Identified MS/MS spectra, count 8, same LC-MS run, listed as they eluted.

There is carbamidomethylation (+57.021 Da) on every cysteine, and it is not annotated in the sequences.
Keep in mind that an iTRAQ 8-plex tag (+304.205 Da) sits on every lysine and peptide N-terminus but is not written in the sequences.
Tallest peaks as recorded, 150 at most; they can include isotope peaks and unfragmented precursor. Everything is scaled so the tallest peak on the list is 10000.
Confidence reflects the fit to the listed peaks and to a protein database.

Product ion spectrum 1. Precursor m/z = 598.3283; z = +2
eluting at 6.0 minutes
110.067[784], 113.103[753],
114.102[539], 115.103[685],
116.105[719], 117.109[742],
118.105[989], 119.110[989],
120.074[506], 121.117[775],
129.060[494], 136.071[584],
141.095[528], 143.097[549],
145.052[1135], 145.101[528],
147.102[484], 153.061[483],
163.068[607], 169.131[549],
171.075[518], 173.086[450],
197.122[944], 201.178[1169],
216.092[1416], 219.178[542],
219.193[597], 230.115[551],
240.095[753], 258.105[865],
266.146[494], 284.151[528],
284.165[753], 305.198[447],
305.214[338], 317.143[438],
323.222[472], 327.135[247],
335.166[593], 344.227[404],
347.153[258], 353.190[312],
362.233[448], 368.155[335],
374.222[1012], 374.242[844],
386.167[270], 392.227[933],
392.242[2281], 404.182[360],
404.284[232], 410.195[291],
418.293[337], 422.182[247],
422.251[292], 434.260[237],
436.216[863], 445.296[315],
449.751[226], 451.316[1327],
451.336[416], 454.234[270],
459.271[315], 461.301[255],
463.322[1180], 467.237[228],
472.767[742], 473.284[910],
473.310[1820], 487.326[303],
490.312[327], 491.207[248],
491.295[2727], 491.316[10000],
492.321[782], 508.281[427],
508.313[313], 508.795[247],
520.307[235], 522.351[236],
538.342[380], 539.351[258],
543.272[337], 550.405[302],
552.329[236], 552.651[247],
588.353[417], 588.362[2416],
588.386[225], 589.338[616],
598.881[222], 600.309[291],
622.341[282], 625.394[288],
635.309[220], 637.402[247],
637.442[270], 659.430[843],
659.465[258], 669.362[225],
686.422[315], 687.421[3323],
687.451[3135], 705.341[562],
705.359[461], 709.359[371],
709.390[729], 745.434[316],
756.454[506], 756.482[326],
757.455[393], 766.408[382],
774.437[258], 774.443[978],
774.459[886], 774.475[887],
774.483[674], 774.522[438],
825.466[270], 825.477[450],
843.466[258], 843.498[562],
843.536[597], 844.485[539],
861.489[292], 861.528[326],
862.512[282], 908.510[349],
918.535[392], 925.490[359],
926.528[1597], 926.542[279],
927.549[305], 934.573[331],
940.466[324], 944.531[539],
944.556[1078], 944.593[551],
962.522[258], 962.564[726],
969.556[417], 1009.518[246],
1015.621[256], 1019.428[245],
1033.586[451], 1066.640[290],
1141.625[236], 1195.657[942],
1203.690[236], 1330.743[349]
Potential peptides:
  SVPVSSTAGS - 99%
Peaks accounted for:
ion	m/z
y2	163.068
y5	422.182
y8	705.341
b1	392.242
b2	491.316
b3	588.362
b4	687.421
b5	774.459
b6	861.489
b7	962.564
b8	1033.586
y3-H2O	216.092
y4-H2O	317.143
y5-H2O	404.182
y6-H2O	491.207
b2-H2O	473.310
b5-H2O	756.454
b6-H2O	843.498
b7-H2O	944.531
a2	463.322
a4	659.430
internal SSTA	347.153
internal PVSSTA	543.272
tag reporter	113.103
tag reporter	114.102
tag reporter	115.103
tag reporter	116.105
tag reporter	117.109
tag reporter	118.105
tag reporter	119.110
tag reporter	121.117
b2 isotope	492.321
b5-H2O isotope	757.455

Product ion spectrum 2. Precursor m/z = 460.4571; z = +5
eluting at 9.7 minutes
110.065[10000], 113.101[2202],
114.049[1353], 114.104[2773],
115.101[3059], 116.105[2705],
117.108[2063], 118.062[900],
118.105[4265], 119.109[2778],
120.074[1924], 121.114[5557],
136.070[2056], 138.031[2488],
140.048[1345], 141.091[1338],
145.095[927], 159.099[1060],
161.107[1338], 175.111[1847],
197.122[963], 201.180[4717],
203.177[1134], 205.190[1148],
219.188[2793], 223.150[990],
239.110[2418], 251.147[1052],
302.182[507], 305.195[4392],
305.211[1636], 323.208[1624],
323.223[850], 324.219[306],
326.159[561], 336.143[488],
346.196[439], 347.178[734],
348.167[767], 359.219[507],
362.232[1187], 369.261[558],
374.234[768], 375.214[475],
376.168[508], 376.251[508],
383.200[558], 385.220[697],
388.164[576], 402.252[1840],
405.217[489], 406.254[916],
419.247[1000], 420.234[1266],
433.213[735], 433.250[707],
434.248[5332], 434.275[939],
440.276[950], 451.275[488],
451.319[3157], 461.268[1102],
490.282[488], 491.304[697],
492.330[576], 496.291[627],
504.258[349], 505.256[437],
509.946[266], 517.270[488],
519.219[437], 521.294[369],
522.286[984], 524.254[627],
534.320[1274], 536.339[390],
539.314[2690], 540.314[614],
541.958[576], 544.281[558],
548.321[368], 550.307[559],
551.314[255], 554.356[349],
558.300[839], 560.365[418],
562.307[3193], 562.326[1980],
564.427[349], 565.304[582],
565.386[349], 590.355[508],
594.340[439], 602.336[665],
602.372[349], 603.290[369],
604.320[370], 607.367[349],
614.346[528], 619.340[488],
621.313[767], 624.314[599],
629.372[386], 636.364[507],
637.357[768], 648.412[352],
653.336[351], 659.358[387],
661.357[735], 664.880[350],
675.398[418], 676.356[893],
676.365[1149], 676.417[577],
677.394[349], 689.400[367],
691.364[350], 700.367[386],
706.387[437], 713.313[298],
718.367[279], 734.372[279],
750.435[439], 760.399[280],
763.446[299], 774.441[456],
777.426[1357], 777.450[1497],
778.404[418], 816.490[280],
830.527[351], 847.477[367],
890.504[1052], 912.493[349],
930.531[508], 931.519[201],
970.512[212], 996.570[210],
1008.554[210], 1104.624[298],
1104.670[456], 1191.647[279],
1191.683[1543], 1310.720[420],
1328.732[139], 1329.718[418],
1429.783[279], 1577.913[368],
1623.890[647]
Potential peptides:
  EQLPPTHSTLLTHHLNR - 99%
Peaks accounted for:
ion	m/z
y3	402.252
y4	539.314
y5	676.365
y6	777.426
y7	890.504
y9	1104.624
y10	1191.683
y11	1328.732
y11 2+	664.880
y12	1429.783
y14	1623.890
y14 3+	541.958
b1	434.248
b2	562.307
b3	675.398
y3-NH3	385.220
y4-NH3	522.286
y6-NH3	760.399
y11-H2O	1310.720
y12-H2O 2+	706.387
b15-H2O 2+	996.570
a1	406.254
a2	534.320
internal PTHST	524.254
tag reporter	114.104
tag reporter	116.105
tag reporter	117.108
tag reporter	118.105
tag reporter	119.109
tag reporter	121.114
y4 isotope	540.314

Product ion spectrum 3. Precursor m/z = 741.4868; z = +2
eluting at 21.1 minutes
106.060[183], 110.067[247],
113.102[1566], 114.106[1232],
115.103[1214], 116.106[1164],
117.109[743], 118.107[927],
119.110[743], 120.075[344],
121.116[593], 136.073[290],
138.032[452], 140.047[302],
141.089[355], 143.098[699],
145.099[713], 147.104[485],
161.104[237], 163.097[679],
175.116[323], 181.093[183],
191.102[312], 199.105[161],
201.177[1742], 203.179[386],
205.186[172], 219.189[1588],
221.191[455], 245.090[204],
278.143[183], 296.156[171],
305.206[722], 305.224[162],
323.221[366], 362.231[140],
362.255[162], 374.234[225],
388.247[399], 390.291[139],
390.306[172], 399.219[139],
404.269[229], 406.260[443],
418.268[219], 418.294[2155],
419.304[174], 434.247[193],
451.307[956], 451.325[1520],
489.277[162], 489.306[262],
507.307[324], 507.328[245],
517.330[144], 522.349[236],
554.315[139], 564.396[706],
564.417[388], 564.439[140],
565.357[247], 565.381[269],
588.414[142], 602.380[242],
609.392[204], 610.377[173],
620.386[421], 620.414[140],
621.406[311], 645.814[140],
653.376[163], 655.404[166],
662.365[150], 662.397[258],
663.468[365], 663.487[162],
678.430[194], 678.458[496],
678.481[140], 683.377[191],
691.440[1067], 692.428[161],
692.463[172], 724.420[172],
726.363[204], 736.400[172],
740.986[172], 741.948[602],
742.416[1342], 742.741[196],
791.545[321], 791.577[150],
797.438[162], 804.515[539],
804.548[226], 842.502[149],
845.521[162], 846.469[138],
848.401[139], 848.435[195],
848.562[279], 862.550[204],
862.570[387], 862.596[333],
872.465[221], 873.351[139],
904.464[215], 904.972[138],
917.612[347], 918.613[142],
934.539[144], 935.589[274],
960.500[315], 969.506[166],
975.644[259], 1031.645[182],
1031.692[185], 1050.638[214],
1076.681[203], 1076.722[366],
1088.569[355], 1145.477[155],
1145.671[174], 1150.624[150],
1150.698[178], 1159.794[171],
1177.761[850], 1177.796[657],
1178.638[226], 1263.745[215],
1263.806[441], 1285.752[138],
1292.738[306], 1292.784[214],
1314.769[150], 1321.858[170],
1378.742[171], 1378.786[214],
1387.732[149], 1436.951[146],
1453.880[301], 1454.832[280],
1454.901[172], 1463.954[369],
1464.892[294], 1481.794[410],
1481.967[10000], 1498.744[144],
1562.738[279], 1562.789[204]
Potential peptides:
  TTLAILNK - 90%
Peaks accounted for:
ion	m/z
y1	451.325
y2	565.357
y3	678.458
y4	791.545
y5	862.570
y6	975.644
y7	1076.681
b1	406.260
b2	507.307
b3	620.386
b4	691.440
b5	804.515
b6	917.612
b7	1031.645
b2-H2O	489.306
b3-H2O	602.380
tag reporter	113.102
tag reporter	114.106
tag reporter	115.103
tag reporter	116.106
tag reporter	117.109
tag reporter	118.107
tag reporter	119.110
tag reporter	121.116
b6 isotope	918.613

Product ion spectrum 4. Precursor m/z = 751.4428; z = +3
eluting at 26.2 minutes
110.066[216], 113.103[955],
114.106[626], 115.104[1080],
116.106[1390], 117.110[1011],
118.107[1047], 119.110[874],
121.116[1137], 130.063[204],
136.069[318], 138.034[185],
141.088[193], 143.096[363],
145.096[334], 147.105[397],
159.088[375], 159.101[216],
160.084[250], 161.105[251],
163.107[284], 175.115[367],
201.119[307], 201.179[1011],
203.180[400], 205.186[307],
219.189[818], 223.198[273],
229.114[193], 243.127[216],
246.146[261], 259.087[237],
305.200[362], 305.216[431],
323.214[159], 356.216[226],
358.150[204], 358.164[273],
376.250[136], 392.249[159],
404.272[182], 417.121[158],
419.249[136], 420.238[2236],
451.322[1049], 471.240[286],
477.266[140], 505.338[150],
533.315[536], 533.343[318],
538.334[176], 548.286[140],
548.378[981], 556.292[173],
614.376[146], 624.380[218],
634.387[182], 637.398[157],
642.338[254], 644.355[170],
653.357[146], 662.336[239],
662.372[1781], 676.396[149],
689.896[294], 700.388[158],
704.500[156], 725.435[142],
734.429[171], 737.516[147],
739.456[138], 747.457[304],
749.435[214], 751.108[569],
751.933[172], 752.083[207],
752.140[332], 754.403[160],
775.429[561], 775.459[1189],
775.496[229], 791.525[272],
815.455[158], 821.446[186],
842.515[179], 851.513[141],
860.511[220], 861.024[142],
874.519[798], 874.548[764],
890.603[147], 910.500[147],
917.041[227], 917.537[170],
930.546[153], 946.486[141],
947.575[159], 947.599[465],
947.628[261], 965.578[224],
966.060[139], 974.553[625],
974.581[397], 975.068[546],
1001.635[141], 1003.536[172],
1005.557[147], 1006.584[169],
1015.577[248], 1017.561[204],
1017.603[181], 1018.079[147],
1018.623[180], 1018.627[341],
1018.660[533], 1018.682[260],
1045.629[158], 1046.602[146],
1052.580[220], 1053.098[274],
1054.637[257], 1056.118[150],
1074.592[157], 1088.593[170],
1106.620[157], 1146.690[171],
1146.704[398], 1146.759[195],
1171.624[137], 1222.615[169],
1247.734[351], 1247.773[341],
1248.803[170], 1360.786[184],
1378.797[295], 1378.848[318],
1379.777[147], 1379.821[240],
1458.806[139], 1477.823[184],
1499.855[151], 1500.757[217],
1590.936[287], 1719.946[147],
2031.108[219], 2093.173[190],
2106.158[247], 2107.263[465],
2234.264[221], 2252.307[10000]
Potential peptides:
  DIELVMTQAGVSRPK - 99%
Peaks accounted for:
ion	m/z
y1	451.322
y2	548.378
y6	947.599
y7	1018.627
y8	1146.690
y9	1247.734
y9 2+	624.380
y10	1378.797
y10 2+	689.896
y11	1477.823
y12	1590.936
y13 2+	860.511
y14 2+	917.041
b1	420.238
b2	533.315
b3	662.372
b4	775.459
b5	874.519
b6	1005.557
b7	1106.620
y10-H2O	1360.786
b3-H2O	644.355
b7-H2O	1088.593
a1	392.249
a2	505.338
a3	634.387
a4	747.457
precursor	2252.307
intact tag	305.216
tag reporter	113.103
tag reporter	114.106
tag reporter	115.104
tag reporter	116.106
tag reporter	117.110
tag reporter	118.107
tag reporter	119.110
tag reporter	121.116
y14 2+ isotope	917.537

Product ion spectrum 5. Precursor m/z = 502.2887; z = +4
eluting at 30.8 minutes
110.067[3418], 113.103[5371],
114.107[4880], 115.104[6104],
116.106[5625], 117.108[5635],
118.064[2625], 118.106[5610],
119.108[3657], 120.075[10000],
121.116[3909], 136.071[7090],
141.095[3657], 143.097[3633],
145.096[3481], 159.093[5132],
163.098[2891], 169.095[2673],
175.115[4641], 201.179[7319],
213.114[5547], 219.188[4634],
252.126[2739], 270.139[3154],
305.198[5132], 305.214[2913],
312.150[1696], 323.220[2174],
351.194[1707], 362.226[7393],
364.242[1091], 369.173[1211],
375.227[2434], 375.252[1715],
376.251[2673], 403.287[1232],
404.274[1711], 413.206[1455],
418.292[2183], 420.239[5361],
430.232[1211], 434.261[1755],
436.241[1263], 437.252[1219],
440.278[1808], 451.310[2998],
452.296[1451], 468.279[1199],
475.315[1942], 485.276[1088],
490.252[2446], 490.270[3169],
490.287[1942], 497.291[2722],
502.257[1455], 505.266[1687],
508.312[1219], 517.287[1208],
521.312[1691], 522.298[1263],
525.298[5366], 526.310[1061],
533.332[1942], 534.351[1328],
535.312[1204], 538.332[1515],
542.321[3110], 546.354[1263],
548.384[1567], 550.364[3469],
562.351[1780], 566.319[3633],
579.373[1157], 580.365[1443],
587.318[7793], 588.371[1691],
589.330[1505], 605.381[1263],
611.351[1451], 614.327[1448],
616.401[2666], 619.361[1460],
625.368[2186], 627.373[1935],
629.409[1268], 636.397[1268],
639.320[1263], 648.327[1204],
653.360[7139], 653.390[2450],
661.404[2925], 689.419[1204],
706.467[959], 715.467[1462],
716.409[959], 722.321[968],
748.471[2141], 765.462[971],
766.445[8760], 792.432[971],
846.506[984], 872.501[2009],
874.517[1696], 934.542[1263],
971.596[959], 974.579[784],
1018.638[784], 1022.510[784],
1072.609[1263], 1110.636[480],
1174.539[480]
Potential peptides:
  GYQLPATVTALPDVTR - 90%
Peaks accounted for:
ion	m/z
y4	490.270
y5	587.318
y8	872.501
y10	1072.609
b2	525.298
b3	653.360
b4	766.445
b6	934.542
a3	625.368
intact tag	305.214
tag reporter	113.103
tag reporter	114.107
tag reporter	115.104
tag reporter	116.106
tag reporter	117.108
tag reporter	118.106
tag reporter	119.108
tag reporter	121.116

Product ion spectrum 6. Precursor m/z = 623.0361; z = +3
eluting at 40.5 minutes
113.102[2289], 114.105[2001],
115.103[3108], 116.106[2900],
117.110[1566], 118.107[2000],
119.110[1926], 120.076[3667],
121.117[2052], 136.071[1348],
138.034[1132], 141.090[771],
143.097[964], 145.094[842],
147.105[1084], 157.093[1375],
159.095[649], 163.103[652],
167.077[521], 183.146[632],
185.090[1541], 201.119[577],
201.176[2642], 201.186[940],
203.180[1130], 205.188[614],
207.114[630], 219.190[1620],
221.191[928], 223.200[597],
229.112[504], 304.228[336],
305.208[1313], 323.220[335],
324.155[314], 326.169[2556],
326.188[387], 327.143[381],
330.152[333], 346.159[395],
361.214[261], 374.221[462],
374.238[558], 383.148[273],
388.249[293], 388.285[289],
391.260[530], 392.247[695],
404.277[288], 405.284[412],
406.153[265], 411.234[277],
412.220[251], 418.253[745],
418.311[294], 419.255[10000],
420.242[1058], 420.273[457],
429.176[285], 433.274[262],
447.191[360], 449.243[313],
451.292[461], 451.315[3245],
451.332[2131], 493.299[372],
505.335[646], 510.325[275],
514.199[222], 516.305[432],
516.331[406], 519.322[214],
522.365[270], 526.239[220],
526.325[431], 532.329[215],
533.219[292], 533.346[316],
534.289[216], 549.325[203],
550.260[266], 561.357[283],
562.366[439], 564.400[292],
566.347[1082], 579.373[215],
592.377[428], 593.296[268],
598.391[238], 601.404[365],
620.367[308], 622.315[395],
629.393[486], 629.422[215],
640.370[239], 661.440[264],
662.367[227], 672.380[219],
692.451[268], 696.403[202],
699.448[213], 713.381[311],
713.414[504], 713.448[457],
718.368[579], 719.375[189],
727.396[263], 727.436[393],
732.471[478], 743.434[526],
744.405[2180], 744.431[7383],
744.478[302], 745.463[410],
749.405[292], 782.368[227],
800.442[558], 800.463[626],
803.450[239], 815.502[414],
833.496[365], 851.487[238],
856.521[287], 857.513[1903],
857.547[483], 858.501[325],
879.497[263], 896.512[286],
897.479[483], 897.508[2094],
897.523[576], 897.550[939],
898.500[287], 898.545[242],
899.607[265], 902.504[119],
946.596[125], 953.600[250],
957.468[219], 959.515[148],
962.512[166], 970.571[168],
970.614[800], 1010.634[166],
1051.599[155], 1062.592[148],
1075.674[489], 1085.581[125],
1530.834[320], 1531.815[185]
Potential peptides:
  NPLDILPSFDK - 99%
Peaks accounted for:
ion	m/z
y1	451.315
y2	566.347
y3	713.414
y4	800.442
y5	897.508
b1	419.255
b2	516.305
b3	629.393
b4	744.431
b5	857.513
b6	970.571
y2-NH3	549.325
y5-H2O	879.497
b4-NH3	727.396
a1	391.260
a3	601.404
internal PLD	326.169
tag reporter	113.102
tag reporter	114.105
tag reporter	115.103
tag reporter	116.106
tag reporter	117.110
tag reporter	118.107
tag reporter	119.110
tag reporter	121.117

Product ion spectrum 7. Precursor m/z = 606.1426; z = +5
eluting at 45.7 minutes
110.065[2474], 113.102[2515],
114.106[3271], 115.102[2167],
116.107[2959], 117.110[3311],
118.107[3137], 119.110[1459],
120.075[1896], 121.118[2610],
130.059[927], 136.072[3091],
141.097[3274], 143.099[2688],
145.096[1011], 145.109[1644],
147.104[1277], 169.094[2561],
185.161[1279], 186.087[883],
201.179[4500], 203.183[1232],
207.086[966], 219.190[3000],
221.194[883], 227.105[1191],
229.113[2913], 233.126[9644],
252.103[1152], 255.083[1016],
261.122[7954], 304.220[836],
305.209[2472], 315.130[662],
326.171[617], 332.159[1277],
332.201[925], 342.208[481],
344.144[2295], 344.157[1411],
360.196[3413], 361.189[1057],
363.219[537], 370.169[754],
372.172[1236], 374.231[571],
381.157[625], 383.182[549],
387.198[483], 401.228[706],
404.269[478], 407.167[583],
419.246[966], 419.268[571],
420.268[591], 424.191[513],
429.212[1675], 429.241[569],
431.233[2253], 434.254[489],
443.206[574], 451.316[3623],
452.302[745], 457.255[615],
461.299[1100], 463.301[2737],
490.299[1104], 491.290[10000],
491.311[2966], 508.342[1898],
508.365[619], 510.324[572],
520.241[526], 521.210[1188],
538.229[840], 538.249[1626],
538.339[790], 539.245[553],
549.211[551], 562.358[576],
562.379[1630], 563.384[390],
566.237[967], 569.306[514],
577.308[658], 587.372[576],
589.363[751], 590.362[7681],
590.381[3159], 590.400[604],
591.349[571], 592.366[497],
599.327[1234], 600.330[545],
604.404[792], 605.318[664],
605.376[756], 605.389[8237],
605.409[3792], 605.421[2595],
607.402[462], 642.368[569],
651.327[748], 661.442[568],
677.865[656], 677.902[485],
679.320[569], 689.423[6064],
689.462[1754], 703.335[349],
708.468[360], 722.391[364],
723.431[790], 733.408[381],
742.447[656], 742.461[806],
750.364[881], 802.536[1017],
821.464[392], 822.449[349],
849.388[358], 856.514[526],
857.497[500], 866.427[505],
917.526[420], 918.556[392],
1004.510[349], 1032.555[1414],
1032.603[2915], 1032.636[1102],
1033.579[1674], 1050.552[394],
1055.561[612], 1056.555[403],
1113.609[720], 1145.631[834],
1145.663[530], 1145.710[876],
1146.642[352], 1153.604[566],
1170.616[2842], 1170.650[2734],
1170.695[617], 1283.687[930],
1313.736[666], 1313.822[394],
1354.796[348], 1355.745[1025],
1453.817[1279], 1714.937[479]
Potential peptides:
  WVVIDDLPAPYVAIGGAENHPGK - 99%
Peaks accounted for:
ion	m/z
y1	451.316
y2	508.342
y4	742.447
y8	1113.609
y9	1170.616
y10	1283.687
y11 2+	677.865
y12	1453.817
y18 2+	1055.561
b1	491.290
b2	590.362
b3	689.423
b5	917.526
b6	1032.555
b7	1145.631
b9	1313.736
y2-NH3	491.311
y4-NH3 2+	363.219
y9-NH3	1153.604
y9-NH3 2+	577.308
a1	463.301
a2	562.358
a3	661.442
internal GGA	186.087
internal AEN	315.130
internal DLP	326.171
internal APY	332.159
internal IDD	344.144
internal PAPY	429.212
intact tag	305.209
tag reporter	113.102
tag reporter	114.106
tag reporter	115.102
tag reporter	116.107
tag reporter	117.110
tag reporter	118.107
tag reporter	119.110
tag reporter	121.118
b7 isotope	1146.642

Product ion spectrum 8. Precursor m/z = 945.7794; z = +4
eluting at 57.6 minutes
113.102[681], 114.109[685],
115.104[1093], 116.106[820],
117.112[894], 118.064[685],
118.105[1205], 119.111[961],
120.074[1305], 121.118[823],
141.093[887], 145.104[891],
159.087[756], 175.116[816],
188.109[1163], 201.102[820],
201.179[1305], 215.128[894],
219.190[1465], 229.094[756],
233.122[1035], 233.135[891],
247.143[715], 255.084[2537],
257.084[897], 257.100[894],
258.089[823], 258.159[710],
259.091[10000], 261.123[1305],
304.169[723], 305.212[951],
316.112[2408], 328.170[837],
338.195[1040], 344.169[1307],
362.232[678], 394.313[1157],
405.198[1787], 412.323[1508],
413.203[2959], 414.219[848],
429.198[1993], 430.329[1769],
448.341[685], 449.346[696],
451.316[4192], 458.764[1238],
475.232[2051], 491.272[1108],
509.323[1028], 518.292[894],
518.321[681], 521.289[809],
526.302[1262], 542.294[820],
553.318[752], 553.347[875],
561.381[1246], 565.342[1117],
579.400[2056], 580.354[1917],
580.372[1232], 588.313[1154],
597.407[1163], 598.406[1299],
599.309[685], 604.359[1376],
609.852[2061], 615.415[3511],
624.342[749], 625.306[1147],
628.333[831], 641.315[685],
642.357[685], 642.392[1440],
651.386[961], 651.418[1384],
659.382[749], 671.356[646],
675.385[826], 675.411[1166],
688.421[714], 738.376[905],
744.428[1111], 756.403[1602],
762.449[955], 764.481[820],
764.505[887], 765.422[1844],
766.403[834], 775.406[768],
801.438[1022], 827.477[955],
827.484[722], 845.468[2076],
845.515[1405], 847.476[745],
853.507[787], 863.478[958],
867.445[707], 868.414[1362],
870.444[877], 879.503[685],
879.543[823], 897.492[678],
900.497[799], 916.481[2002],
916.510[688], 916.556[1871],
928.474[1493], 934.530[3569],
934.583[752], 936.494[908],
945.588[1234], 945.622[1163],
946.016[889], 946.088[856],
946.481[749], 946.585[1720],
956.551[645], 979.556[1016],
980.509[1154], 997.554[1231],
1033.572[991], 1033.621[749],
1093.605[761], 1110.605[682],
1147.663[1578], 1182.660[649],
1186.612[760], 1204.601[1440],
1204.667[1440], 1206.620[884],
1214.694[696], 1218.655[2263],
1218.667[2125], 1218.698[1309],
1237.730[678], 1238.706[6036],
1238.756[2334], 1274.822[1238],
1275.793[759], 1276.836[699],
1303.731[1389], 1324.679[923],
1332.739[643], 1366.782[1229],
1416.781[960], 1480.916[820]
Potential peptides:
  GELASTAVNAPMVPSEVLTELQPYVDLAEK - 90%
Peaks accounted for:
ion	m/z
y1	451.316
y2	580.354
y3	651.386
y4	764.481
y5	879.503
y8	1238.706
b1	362.232
b2	491.272
b3	604.359
b4	675.385
b6	863.478
b7	934.530
b8	1033.572
b10	1218.667
b5-H2O	744.428
b6-H2O	845.468
b7-H2O	916.510
intact tag	305.212
tag reporter	113.102
tag reporter	114.109
tag reporter	115.104
tag reporter	116.106
tag reporter	117.112
tag reporter	118.105
tag reporter	119.111
tag reporter	121.118

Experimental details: The sample originates from Arachis hypogaea. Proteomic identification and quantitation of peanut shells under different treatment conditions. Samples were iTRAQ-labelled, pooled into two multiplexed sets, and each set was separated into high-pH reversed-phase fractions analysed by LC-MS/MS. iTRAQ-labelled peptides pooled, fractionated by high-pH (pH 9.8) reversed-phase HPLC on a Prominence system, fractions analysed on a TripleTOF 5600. Protease used: trypsin. The instrument in this experiment was TripleTOF 5600.